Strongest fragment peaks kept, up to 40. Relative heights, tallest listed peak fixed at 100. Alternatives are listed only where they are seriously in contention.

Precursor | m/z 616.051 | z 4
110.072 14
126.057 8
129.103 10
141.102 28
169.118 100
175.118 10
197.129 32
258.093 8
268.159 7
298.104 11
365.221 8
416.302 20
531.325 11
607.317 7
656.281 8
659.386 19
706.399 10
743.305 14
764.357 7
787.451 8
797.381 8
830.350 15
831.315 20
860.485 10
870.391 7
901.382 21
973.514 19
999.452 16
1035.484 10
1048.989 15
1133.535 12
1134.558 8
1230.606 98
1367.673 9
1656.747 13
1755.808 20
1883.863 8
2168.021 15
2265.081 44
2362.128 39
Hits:
1) VPPAVNQVEC(+57.02)HPC(+57.02)WQQDKLR - firm
PTMs: carbamidomethylation on C10 and carbamidomethylation on C13
Elemental formula: C106H165N33O31S2
Theoretical neutral mass: 2460.1791 Da
Backbone bonds with an ion: 18 of 19
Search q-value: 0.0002
Observed mass: 2460.175 Da
Annotation:
110.07 immonium H
175.12 y1
197.13 b2
258.09 internal PC(+57.02)
365.22 b4
416.30 y3
531.33 y4
659.39 y5
706.40 b7
764.36 y11++
787.45 y6
973.51 y7
999.45 y15++
1048.99 y16++
1133.54 y8
1230.61 y9
1367.67 y10
1656.75 y12
1755.81 y13
1883.86 y14
2168.02 y17
2265.08 y18
2362.13 y19

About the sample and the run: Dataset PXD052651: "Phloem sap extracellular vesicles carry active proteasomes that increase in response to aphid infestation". The sample was taken from Cucumis melo var. momordica. Sample conditions: material: phloem sap extracellular vesicles. Proteins were digested with trypsin. The instrument was TripleTOF 5600.